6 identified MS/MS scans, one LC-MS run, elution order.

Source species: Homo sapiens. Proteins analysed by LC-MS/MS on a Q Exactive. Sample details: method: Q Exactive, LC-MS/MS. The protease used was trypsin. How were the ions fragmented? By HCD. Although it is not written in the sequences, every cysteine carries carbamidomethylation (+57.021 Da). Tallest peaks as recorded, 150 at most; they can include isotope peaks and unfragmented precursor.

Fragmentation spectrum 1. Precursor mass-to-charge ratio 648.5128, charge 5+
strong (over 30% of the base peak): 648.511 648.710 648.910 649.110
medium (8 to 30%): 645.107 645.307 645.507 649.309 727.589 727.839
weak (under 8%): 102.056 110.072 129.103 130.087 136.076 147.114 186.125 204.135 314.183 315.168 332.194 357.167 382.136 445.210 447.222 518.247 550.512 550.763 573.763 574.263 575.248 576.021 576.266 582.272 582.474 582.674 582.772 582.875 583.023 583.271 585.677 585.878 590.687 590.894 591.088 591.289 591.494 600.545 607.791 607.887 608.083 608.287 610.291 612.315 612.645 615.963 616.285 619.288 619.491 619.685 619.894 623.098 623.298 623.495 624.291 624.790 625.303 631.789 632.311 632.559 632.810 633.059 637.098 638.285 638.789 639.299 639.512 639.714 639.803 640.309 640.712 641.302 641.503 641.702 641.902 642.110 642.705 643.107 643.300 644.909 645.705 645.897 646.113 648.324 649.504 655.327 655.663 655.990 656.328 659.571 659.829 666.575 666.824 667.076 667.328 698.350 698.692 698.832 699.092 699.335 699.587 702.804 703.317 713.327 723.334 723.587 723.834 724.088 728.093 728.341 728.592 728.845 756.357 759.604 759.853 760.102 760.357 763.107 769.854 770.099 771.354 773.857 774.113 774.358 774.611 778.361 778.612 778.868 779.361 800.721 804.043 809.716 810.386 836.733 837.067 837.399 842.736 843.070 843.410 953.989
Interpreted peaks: 147.114 -> y1 +K, 204.135 -> y2 +G, 332.194 -> y3 +Q, 447.222 -> y4 +D, 576.266 -> y5 +E, 713.327 -> y6 +H, 357.167 -> y6++, 612.315 -> y15+++, 655.327 -> y16+++ +E, 698.350 -> y17+++ +E, 575.248 -> b5, 445.210 -> b8++ +GTR, 573.763 -> b11++ +AGE, 638.285 -> b12++ +E, 702.804 -> b13++ +E, 809.716 -> b21+++, 842.736 -> b22+++ +V, 129.103 -> y1-H2O, 130.087 -> y1-NH3, 186.125 -> y2-H2O, 314.183 -> y3-H2O, 315.168 -> y3-NH3, 644.909 -> prec-H2O^5, 645.107 -> prec-NH3^5, 648.511 -> prec^5, 810.386 -> prec++++, 382.136 -> HED internal, 583.271 -> PQEEV internal, 102.056 -> immonium E, 110.072 -> immonium H, 574.263 -> b11++ M+1, 612.645 -> y15+++ M+1, 638.789 -> b12++ M+1, 645.307 -> prec-NH3^5 M+1, 645.507 -> prec-NH3^5 M+2, 645.705 -> prec-NH3^5 M+3, 648.710 -> prec^5 M+1, 648.910 -> prec^5 M+2, 649.110 -> prec^5 M+3, 655.663 -> y16+++ M+1, 843.070 -> b22+++ M+1, 843.410 -> b22+++ M+2
ID: SSDREGTRAGEEERRQPQEEVVHEDQGK
Chance of being right: 90%

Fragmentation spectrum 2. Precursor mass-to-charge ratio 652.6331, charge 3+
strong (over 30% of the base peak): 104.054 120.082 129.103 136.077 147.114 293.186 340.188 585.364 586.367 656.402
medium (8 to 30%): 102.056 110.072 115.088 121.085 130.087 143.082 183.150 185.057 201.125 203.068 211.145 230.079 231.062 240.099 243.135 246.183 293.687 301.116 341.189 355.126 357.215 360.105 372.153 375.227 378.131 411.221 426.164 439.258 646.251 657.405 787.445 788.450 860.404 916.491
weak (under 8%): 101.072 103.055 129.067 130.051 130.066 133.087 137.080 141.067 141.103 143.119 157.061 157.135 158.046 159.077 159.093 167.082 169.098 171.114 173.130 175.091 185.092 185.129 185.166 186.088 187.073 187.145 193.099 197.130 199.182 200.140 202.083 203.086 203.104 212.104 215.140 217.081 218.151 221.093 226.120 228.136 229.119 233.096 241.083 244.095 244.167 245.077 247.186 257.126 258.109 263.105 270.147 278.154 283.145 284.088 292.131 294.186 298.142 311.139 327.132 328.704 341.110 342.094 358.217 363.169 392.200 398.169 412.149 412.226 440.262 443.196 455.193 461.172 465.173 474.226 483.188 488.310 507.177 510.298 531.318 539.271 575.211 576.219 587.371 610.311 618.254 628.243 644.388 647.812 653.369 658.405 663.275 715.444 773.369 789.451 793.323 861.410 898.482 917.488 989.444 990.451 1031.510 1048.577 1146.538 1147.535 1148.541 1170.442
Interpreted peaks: 147.114 -> y1 +K, 246.183 -> y2 +V, 375.227 -> y3 +E, 488.310 -> y4 +I, 585.364 -> y5 +P, 293.186 -> y5++, 656.402 -> y6 +A, 328.704 -> y6++, 787.445 -> y7 +M, 916.491 -> y8 +E, 1031.510 -> y9 +D, 1146.538 -> y10 +N(+0.98), 143.082 -> b2 +AA, 257.126 -> b3 +N, 372.153 -> b4 +D, 443.196 -> b5 +A, 663.275 -> b7 +GY, 129.103 -> y1-H2O, 130.087 -> y1-NH3, 357.215 -> y3-H2O, 898.482 -> y8-H2O, 240.099 -> b3-NH3, 355.126 -> b4-NH3, 426.164 -> b5-NH3, 483.188 -> b6-NH3, 646.251 -> b7-NH3, 793.323 -> b8-NH3, 115.088 -> a2, 101.072 -> AG-CO internal, 129.067 -> AG internal, 141.103 -> AP-CO internal, 159.077 -> DA-CO internal, 169.098 -> AP internal, 175.091 -> MA-CO internal, 183.150 -> PI-CO internal, 186.088 -> AN internal, 187.073 -> DA internal, 193.099 -> GY-CO internal, 201.125 -> EV-CO internal, 202.083 -> ND-CO internal, 203.068 -> N(+0.98)D-CO internal, 203.086 -> MA internal, 211.145 -> PI internal, 215.140 -> IE-CO internal, 217.081 -> DE-CO internal, 221.093 -> GY internal, 229.119 -> EV internal, 230.079 -> ND internal, 231.062 -> N(+0.98)D internal, 243.135 -> IE internal, 244.095 -> DAG internal, 245.077 -> DE internal, 263.105 -> FN(+0.98) internal, 283.145 -> YF-CO internal, 292.131 -> AGY internal, 301.116 -> AND internal, 311.139 -> YF internal, 340.188 -> PIE internal, 342.094 -> N(+0.98)DE-H2O internal, 360.105 -> N(+0.98)DE internal, 378.131 -> FN(+0.98)D internal, 439.258 -> PIEV internal, 507.177 -> FN(+0.98)DE internal, 102.056 -> immonium E, 104.054 -> immonium M, 120.082 -> immonium F, 136.077 -> immonium Y, 121.085 -> immonium F M+1, 137.080 -> immonium Y M+1, 247.186 -> y2 M+1, 293.687 -> y5++ M+1, 294.186 -> y5++ M+2, 341.189 -> PIE internal M+1, 358.217 -> y3-H2O M+1, 440.262 -> PIEV internal M+1, 586.367 -> y5 M+1, 587.371 -> y5 M+2, 657.405 -> y6 M+1, 658.405 -> y6 M+2, 788.450 -> y7 M+1, 789.451 -> y7 M+2, 917.488 -> y8 M+1, 1147.535 -> y10 M+1, 1148.541 -> y10 M+2
ID: AANDAGYFN(+0.98)DEMAPIEVK
Chance of being right: 99%

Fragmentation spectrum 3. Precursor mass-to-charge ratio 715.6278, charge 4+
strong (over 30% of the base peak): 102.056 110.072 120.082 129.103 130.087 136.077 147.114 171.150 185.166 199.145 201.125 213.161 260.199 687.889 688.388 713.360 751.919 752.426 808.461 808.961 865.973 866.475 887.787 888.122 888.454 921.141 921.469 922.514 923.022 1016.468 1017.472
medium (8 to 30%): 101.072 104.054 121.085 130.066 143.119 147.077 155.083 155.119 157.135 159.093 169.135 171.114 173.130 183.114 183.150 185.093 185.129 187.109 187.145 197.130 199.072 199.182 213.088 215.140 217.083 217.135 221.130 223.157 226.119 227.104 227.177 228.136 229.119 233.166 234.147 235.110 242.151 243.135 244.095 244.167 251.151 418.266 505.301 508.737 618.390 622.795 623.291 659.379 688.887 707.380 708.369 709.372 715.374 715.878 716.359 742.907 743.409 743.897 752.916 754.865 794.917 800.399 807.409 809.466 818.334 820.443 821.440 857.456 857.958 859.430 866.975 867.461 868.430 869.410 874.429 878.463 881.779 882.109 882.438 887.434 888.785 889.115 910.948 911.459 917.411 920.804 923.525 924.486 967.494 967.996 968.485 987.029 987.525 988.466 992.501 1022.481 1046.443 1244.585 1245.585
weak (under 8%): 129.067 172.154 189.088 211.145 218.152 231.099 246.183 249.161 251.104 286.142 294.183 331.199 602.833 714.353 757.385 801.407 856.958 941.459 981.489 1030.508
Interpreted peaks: 147.114 -> y1 +K, 260.199 -> y2 +L, 418.266 -> y4 +GT, 505.301 -> y5 +S, 618.390 -> y6 +I, 820.443 -> y8 +SD, 602.833 -> y11++ +RID, 659.379 -> y12++ +I, 687.889 -> y13++ +G, 751.919 -> y14++ +Q, 808.461 -> y15++ +L, 865.973 -> y16++ +D, 922.514 -> y17++ +L, 987.029 -> y18++ +E, 887.787 -> y25+++, 920.804 -> y26+++ +V, 199.145 -> b2 +VV, 713.360 -> b7, 800.399 -> b8 +S, 887.434 -> b9 +S, 1016.468 -> b10 +E, 508.737 -> b10++, 1244.585 -> b12 +LD, 622.795 -> b12++, 129.103 -> y1-H2O, 130.087 -> y1-NH3, 201.125 -> y4-NH3++, 742.907 -> y14-H2O++, 743.409 -> y14-NH3++, 856.958 -> y16-H2O++, 857.456 -> y16-NH3++, 869.410 -> b9-H2O, 171.150 -> a2, 859.430 -> a9, 143.119 -> GI-CO internal, 171.114 -> GI internal, 187.145 -> TL-CO internal, 189.088 -> ES-CO internal, 197.130 -> TL-H2O internal, 199.072 -> ES-H2O internal, 215.140 -> TL internal, 217.083 -> ES internal, 229.119 -> LD internal, 242.151 -> LQ internal, 243.135 -> EL internal, 101.072 -> immonium Q, 102.056 -> immonium E, 172.154 -> a2 M+1, 623.291 -> b12++ M+1, 688.388 -> y13++ M+1, 688.887 -> y13++ M+2, 752.426 -> y14++ M+1, 801.407 -> b8 M+1, 808.961 -> y15++ M+1, 809.466 -> y15++ M+2, 821.440 -> y8 M+1, 857.958 -> y16-NH3++ M+1, 866.475 -> y16++ M+1, 866.975 -> y16++ M+2, 888.122 -> y25+++ M+1, 888.454 -> y25+++ M+2, 888.785 -> y25+++ M+3, 921.141 -> y26+++ M+1, 921.469 -> y26+++ M+2, 923.022 -> y17++ M+1, 923.525 -> y17++ M+2, 987.525 -> y18++ M+1, 1017.472 -> b10 M+1, 1245.585 -> b12 M+1
ID: VVGRN(+0.98)GESSELDLQGIRIDSDISGTLK
Chance of being right: 99%

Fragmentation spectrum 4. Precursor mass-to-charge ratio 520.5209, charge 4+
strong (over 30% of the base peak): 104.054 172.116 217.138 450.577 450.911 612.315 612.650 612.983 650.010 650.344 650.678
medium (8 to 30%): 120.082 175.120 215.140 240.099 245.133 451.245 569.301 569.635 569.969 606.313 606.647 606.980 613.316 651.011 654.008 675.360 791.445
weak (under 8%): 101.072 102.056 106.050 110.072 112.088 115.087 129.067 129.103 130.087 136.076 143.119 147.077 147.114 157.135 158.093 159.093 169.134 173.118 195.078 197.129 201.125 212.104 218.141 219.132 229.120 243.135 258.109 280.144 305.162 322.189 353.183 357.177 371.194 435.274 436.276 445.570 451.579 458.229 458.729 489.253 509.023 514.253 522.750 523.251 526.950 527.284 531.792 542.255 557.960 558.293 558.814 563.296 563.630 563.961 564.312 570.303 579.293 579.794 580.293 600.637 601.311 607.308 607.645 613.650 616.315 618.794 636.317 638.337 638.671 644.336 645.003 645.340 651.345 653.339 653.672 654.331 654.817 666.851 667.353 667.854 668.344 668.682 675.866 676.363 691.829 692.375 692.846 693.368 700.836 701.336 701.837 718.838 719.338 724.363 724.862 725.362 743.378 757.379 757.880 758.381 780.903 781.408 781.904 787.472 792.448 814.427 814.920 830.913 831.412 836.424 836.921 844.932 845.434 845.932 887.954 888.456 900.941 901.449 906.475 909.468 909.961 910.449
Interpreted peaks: 175.120 -> y1 +R, 322.189 -> y2 +F, 435.274 -> y3 +I, 564.312 -> y4 +E, 692.375 -> y5 +Q, 791.445 -> y6 +V, 906.475 -> y7 +D, 531.792 -> y8++ +R, 675.360 -> y10++ +MR, 450.577 -> y10+++, 569.301 -> y13+++ +QLD, 612.315 -> y14+++ +E, 650.010 -> y15+++ +L, 245.133 -> b2 +ML, 158.093 -> y1-NH3, 305.162 -> y2-NH3, 888.456 -> y7-H2O, 666.851 -> y10-NH3++, 724.363 -> y11-NH3++, 780.903 -> y12-NH3++, 844.932 -> y13-NH3++, 217.138 -> a2, 201.125 -> LD-CO internal, 215.140 -> LE-CO internal, 229.120 -> LD internal, 240.099 -> EQ-H2O internal, 243.135 -> LE internal, 258.109 -> EQ internal, 353.183 -> LEQ-H2O internal, 357.177 -> QLD internal, 371.194 -> LEQ internal, 101.072 -> immonium Q, 102.056 -> immonium E, 104.054 -> immonium M, 112.088 -> immonium R-NH3, 120.082 -> immonium F, 218.141 -> a2 M+1, 436.276 -> y3 M+1, 450.911 -> y10+++ M+1, 451.245 -> y10+++ M+2, 451.579 -> y10+++ M+3, 569.635 -> y13+++ M+1, 569.969 -> y13+++ M+2, 570.303 -> y13+++ M+3, 612.650 -> y14+++ M+1, 612.983 -> y14+++ M+2, 613.316 -> y14+++ M+3, 650.344 -> y15+++ M+1, 650.678 -> y15+++ M+2, 651.011 -> y15+++ M+3, 667.353 -> y10-NH3++ M+1, 667.854 -> y10-NH3++ M+2, 675.866 -> y10++ M+1, 676.363 -> y10++ M+2, 724.862 -> y11-NH3++ M+1, 725.362 -> y11-NH3++ M+2, 781.408 -> y12-NH3++ M+1, 781.904 -> y12-NH3++ M+2, 792.448 -> y6 M+1, 845.434 -> y13-NH3++ M+1, 845.932 -> y13-NH3++ M+2
ID: MLEQLDMRRDVQEIFR
Chance of being right: 99%

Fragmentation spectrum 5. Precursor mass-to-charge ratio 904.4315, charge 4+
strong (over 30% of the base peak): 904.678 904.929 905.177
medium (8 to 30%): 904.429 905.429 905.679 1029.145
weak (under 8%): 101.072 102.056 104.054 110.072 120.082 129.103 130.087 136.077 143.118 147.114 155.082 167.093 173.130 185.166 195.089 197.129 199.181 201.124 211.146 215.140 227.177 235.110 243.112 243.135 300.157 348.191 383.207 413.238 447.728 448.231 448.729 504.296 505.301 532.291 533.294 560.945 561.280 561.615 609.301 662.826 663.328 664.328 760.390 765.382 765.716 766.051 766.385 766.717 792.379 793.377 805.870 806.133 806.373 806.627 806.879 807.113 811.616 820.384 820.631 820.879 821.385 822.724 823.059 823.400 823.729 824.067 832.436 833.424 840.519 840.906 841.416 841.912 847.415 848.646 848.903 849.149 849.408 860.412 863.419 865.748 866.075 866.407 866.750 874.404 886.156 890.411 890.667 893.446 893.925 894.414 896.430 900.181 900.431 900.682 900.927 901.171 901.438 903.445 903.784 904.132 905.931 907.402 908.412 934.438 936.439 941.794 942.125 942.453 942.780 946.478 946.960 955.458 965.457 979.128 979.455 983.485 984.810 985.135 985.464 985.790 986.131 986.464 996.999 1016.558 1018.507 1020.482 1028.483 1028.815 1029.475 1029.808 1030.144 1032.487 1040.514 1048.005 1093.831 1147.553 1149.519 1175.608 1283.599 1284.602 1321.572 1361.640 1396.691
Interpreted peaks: 609.301 -> y5, 383.207 -> y6++ +R, 447.728 -> y7++ +E, 662.826 -> y11++, 840.906 -> y14++ +ARE, 560.945 -> y14+++, 1048.005 -> y18++, 1147.553 -> y20++ +AQ, 765.382 -> y20+++, 822.724 -> y22+++ +GD, 865.748 -> y23+++ +E, 941.794 -> y25+++ +DL, 984.810 -> y26+++ +E, 1028.483 -> y27+++ +M, 532.291 -> b5, 663.328 -> b6 +M, 792.379 -> b7 +E, 907.402 -> b8 +D, 1020.482 -> b9 +L, 1149.519 -> b10 +E, 1321.572 -> b12 +GD, 197.129 -> a2, 504.296 -> a5, 900.181 -> prec-NH3++++, 904.429 -> prec++++, 300.157 -> LEG internal, 101.072 -> immonium Q, 102.056 -> immonium E, 104.054 -> immonium M, 110.072 -> immonium H, 136.077 -> immonium Y, 448.231 -> y7++ M+1, 448.729 -> y7++ M+2, 505.301 -> a5 M+1, 533.294 -> b5 M+1, 561.280 -> y14+++ M+1, 561.615 -> y14+++ M+2, 664.328 -> b6 M+1, 765.716 -> y20+++ M+1, 766.051 -> y20+++ M+2, 766.385 -> y20+++ M+3, 793.377 -> b7 M+1, 823.059 -> y22+++ M+1, 823.400 -> y22+++ M+2, 823.729 -> y22+++ M+3, 900.431 -> prec-NH3++++ M+1, 900.682 -> prec-NH3++++ M+2, 900.927 -> prec-NH3++++ M+3, 904.678 -> prec++++ M+1, 904.929 -> prec++++ M+2, 905.177 -> prec++++ M+3, 908.412 -> b8 M+1, 942.125 -> y25+++ M+1, 942.453 -> y25+++ M+2, 942.780 -> y25+++ M+3, 1028.815 -> y27+++ M+1, 1029.145 -> y27+++ M+2, 1029.475 -> y27+++ M+3
ID: (-17.03)-QLLGHMEDLEGDAQSVLDARELGMEERPYSSR
Chance of being right: 90%

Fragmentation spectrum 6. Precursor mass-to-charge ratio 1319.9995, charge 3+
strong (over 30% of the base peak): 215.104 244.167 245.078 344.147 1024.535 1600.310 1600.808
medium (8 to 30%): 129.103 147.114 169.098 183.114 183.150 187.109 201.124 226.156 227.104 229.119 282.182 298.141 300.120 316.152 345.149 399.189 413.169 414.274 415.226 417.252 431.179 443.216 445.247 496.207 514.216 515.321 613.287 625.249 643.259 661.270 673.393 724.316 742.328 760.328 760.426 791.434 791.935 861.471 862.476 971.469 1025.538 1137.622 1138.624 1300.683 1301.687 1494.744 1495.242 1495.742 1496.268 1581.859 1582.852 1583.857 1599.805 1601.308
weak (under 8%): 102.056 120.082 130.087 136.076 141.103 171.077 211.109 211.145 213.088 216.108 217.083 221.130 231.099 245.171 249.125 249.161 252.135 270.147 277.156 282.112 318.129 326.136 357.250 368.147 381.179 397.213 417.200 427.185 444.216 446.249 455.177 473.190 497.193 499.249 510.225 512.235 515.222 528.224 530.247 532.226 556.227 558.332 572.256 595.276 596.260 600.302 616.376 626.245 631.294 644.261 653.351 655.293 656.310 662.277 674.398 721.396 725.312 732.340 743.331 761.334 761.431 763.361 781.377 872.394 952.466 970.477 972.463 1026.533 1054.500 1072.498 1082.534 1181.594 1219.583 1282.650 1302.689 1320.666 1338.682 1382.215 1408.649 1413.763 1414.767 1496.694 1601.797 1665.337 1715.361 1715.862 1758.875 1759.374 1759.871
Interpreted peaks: 147.114 -> y1 +K, 244.167 -> y2 +P, 357.250 -> y3 +L, 414.274 -> y4 +G, 515.321 -> y5 +T, 616.376 -> y6 +T, 673.393 -> y7 +G, 760.426 -> y8 +S, 861.471 -> y9 +T, 1024.535 -> y10 +Y, 1137.622 -> y11 +I, 1300.683 -> y12 +Y, 1413.763 -> y13 +L, 1581.859 -> y15 +PA, 791.434 -> y15++, 215.104 -> b2 +VD, 344.147 -> b3 +E, 443.216 -> b4 +V, 530.247 -> b5 +S, 631.294 -> b6 +T, 970.477 -> b9 +EPI, 129.103 -> y1-H2O, 130.087 -> y1-NH3, 226.156 -> y2-H2O, 249.161 -> y5-H2O++, 326.136 -> b3-H2O, 512.235 -> b5-H2O, 613.287 -> b6-H2O, 742.328 -> b7-H2O, 952.466 -> b9-H2O, 187.109 -> a2, 316.152 -> a3, 141.103 -> PA-CO internal, 169.098 -> PA internal, 183.114 -> VT-H2O internal, 183.150 -> PI-CO internal, 201.124 -> VT internal, 211.109 -> EV-H2O internal, 211.145 -> PI internal, 213.088 -> TE-H2O internal, 217.083 -> ES internal, 221.130 -> TF-CO internal, 227.104 -> EP internal, 229.119 -> EV internal, 231.099 -> TE internal, 245.078 -> DE internal, 249.125 -> TF internal, 252.135 -> TPA-H2O internal, 270.147 -> TPA internal, 277.156 -> LY internal, 282.182 -> PAL internal, 300.120 -> STE-H2O internal, 318.129 -> STE internal, 417.200 -> EVST internal, 431.179 -> DEVS internal, 445.247 -> PALY internal, 558.332 -> PALYI internal, 721.396 -> PALYIY internal, 102.056 -> immonium E, 120.082 -> immonium F, 136.076 -> immonium Y, 216.108 -> b2 M+1, 245.171 -> y2 M+1, 345.149 -> b3 M+1, 444.216 -> b4 M+1, 446.249 -> PALY internal M+1, 674.398 -> y7 M+1, 743.331 -> b7-H2O M+1, 761.431 -> y8 M+1, 791.935 -> y15++ M+1, 862.476 -> y9 M+1, 1025.538 -> y10 M+1, 1026.533 -> y10 M+2, 1138.624 -> y11 M+1, 1301.687 -> y12 M+1, 1302.689 -> y12 M+2, 1414.767 -> y13 M+1, 1582.852 -> y15 M+1, 1583.857 -> y15 M+2
ID: VDEVSTEPIPESWRSEVTFSTPALYIYTSGTTGLPK
Chance of being right: 99%